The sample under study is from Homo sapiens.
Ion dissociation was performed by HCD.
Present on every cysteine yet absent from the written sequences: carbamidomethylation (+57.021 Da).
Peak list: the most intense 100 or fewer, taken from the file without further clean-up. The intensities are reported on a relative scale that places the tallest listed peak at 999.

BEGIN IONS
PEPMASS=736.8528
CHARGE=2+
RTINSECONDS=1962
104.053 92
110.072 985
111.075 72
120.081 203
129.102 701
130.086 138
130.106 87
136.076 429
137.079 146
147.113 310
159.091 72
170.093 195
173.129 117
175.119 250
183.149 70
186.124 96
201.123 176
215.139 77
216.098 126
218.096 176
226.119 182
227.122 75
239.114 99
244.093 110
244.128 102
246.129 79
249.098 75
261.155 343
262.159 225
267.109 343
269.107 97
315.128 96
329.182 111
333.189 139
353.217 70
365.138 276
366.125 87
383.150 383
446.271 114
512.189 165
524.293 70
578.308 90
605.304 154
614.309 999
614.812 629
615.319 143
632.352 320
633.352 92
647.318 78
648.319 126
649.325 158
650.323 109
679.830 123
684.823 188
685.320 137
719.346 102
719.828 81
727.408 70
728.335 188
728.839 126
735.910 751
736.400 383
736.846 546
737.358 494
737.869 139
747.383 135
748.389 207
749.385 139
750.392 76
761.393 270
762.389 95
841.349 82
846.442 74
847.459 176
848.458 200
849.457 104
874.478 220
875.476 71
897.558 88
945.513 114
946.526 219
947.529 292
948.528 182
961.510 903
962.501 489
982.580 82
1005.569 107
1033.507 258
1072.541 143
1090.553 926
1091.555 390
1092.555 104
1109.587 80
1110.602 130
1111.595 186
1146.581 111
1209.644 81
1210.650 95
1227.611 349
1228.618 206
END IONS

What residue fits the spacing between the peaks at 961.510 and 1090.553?
Difference 129.043, in line with glutamate (E) (residue mass 129.043).

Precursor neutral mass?
Using (m/z − 1.00728) × 2, the mass is 1471.691 Da.

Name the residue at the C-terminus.
Arginine (R)

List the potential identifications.
NMHESLEWLASR (99%)

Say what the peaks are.
614.31 = y10^2, 110.07 = H immonium, 1090.55 = y9, 961.51 = y8, 614.81 = y10^2 isotope, 1091.56 = y9 isotope, 383.15 = b3, 1227.61 = y10, 267.11 = internal-HE, 632.35 = y5, 365.14 = b3-H2O, 761.39 = y6, 175.12 = y1, 874.48 = y7, 1228.62 = y10 isotope, 728.34 = p-NH3^2, 201.12 = internal-SL, 218.10 = a2, 512.19 = b4, 605.30 = y10-H2O^2, 615.32 = y10^2 2nd isotope, 1072.54 = y9-H2O, 333.19 = y3, 728.84 = p-NH3^2 isotope, 679.83 = y11^2, 173.13 = internal-SL-CO, 446.27 = y4, 1092.56 = y9 2nd isotope, 239.11 = internal-HE-CO, 269.11 = internal-MH, 104.05 = M immonium, 633.35 = y5 isotope, 366.13 = b3-NH3, 841.35 = b7, 249.10 = internal-HE-H2O, 159.09 = W immonium, 111.08 = H immonium isotope, 875.48 = y7 isotope

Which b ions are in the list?
b3, b4 and b7.

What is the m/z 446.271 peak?
At m/z 446.271 the ion is y4, which denotes the last 4 residues (LASR), charge 1+.